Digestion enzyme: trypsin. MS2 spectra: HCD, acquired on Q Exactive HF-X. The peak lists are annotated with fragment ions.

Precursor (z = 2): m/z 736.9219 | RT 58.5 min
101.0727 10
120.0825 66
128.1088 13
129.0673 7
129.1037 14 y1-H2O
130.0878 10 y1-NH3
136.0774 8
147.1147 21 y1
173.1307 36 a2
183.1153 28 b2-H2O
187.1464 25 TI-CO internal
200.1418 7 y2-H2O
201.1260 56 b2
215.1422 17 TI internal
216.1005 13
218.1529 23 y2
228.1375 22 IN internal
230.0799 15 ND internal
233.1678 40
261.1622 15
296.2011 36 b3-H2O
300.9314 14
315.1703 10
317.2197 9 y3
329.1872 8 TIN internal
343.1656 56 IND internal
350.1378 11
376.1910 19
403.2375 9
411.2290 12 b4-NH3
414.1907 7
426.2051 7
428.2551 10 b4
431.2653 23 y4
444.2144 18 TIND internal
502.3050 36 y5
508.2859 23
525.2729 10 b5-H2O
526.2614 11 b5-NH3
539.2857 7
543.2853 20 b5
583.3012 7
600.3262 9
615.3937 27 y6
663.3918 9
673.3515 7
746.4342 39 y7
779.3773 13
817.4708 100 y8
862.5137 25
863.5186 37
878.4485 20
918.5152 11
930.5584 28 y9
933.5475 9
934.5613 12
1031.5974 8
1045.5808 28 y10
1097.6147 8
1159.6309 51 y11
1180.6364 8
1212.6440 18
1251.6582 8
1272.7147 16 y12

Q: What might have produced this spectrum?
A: VTINDIAMIANVAK
Assignment confidence: high, 99%

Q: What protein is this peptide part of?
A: LacI family DNA-binding transcriptional regulator (KII88_00995, A0AB35FX72, Leuconostoc gelidum), residues 5 to 18 (not unique: other genes encoding it, 2).

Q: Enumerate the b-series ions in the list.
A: b2, b4 and b5.

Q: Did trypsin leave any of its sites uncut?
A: Count: 0.